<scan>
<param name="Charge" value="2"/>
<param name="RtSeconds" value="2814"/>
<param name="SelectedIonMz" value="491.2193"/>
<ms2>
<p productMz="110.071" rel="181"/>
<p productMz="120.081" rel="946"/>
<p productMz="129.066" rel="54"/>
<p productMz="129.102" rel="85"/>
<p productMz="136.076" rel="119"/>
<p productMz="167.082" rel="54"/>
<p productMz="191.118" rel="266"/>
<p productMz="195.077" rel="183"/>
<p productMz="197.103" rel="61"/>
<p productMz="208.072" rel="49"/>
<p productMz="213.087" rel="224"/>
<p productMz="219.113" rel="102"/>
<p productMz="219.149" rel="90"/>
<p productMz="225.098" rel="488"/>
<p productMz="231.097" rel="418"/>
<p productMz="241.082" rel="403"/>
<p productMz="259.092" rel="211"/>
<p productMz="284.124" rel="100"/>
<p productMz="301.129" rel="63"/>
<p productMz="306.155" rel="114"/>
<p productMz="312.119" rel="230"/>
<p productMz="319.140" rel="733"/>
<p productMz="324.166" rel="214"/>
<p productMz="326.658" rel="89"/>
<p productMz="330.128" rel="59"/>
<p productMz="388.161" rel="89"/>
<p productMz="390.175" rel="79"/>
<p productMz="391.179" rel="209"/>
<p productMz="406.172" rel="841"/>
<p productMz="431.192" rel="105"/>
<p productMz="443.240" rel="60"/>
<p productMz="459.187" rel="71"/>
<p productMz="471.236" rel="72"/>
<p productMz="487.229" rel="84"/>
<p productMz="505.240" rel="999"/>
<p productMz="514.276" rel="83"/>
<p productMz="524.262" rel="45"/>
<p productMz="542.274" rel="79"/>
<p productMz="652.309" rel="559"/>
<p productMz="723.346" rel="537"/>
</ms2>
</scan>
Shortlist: {"EEAFVSHY": 0.99}
Modifications: none
Theoretical neutral mass: 980.4240 Da
Error: +0.1 ppm
From protein: DENN domain-containing protein 1A (DENND1A, Q8TEH3)
Residues the ladder does not order: H7-Y8
Fragment assignments: {"110.071": "immonium H", "120.081": "immonium F", "136.076": "immonium Y", "191.118": "internal AF-28", "197.103": "internal SH-28", "219.113": "internal AF", "225.098": "internal SH", "231.097": "a2", "241.082": "b2-18", "259.092": "b2", "301.129": "y2-18", "306.155": "internal VSH-18", "312.119": "b3-18", "319.140": "y2", "324.166": "internal VSH", "326.658": "y5^2+", "330.128": "b3", "388.161": "y3-18", "406.172": "y3", "459.187": "b4-18", "471.236": "internal FVSH", "487.229": "y4-18", "505.240": "y4", "652.309": "y5", "723.346": "y6"}

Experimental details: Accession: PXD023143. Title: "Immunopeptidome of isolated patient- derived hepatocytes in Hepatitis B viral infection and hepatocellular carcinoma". In terms of species, the sample is from Homo sapiens. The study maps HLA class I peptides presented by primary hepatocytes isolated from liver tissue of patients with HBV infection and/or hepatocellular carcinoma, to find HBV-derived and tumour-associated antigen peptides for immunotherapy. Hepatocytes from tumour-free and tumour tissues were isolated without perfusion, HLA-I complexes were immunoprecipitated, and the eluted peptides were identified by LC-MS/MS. Recorded for this sample: extract: HLA-I bound peptides (immunoprecipitation). Prep note: protease digestion skipped. Precursors were fragmented using HCD; instrument: Orbitrap Fusion Lumos.